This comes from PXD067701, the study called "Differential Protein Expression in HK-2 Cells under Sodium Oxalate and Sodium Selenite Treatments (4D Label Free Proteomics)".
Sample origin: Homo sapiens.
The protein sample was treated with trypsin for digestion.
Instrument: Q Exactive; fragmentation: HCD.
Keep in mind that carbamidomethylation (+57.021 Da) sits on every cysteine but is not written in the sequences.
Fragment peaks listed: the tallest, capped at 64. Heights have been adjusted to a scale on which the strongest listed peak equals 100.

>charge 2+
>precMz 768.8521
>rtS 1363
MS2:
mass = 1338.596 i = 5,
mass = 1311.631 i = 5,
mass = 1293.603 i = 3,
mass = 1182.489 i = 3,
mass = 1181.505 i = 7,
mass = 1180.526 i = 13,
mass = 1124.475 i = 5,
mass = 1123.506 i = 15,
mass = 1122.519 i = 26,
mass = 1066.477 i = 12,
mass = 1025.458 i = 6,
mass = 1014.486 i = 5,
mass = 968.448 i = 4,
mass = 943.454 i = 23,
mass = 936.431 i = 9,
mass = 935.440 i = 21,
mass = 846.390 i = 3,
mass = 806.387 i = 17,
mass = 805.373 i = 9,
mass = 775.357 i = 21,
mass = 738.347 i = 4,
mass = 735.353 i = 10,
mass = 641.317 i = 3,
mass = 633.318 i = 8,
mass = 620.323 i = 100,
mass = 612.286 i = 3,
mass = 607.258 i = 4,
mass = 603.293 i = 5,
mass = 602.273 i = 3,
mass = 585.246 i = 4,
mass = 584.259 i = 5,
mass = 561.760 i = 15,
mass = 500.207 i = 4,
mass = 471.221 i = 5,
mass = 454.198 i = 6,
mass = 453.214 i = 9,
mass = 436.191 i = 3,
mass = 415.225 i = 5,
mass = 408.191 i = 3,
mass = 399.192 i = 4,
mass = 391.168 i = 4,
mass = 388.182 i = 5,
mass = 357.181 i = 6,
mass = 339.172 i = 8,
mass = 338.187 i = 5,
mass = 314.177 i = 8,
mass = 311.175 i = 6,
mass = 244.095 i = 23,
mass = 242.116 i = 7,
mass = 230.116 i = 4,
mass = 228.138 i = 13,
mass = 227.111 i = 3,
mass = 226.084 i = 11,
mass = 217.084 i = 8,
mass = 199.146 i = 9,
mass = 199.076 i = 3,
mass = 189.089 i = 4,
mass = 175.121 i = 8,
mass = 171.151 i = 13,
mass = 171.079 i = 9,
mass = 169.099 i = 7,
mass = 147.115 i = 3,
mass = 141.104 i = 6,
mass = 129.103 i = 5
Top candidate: ENLNMEADPGQYR
Certainty: 99%
Modified residues: none | Bond coverage: 9 of 12 | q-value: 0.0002 | Protein: Basigin (BSG, P35613) | Taxon: Homo sapiens
Peak annotations:
620.323: y5
244.095: b2
935.440: y8
806.387: y7
228.138: internal NL
1180.526: y10
1066.477: y9
226.084: b2-H2O
735.353: y6
453.214: b4-H2O
339.172: b3-H2O
175.121: y1
1181.505: b11-H2O
357.181: b3
454.198: b4-NH3
603.293: y5-NH3
584.259: b5-H2O
338.187: y2
471.221: b4
585.246: b5-NH3
602.273: b5
1293.603: y11
1182.489: b11-NH3